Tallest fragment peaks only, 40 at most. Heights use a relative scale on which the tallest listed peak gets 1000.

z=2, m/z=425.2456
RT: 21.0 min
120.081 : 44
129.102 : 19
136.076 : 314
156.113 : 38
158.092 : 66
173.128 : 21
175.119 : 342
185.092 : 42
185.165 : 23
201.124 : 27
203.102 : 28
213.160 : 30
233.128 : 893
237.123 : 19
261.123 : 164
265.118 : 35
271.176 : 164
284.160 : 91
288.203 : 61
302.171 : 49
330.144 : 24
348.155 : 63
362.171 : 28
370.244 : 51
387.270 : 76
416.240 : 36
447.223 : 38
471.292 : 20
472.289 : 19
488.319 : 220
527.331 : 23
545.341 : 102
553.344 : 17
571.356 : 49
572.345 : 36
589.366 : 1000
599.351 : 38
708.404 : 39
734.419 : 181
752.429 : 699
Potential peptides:
1. PYTTVLR (confidence 99%)
Elemental formula: C39H64N10O11; Theoretical neutral mass: 848.4756 Da; Bond coverage: 6 of 6; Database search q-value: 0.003; Protein match: FACT complex subunit SSRP1 (Ssrp1, Q08943); Protein positions: 235-241; Taxon: Mus musculus; Neutral mass: 848.477 Da; Termini: one end was not made by the enzyme; Residues whose order the peaks leave open: none
Fragment matches:
- 136.076: imm Y
- 158.092: y1-NH3
- 173.128: int TV-CO
- 175.119: y1
- 185.092: int TT-H2O
- 185.165: int VL-CO
- 201.124: int TV
- 203.102: int TT
- 213.160: int VL
- 233.128: a2
- 237.123: int YT-CO
- 261.123: b2
- 265.118: int YT
- 271.176: y2-NH3
- 284.160: int TTV-H2O
- 288.203: y2
- 302.171: int TTV
- 362.171: b3
- 370.244: y3-NH3
- 387.270: y3
- 416.240: prec-H2O++
- 471.292: y4-NH3
- 488.319: y4
- 571.356: y5-H2O
- 572.345: y5-NH3
- 589.366: y5
- 734.419: y6-H2O
- 752.429: y6

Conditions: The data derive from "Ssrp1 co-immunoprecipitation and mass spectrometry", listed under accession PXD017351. This one is from Mus musculus. Digestion protease: trypsin. Acquisition details: instrument Q Exactive, fragmentation HCD.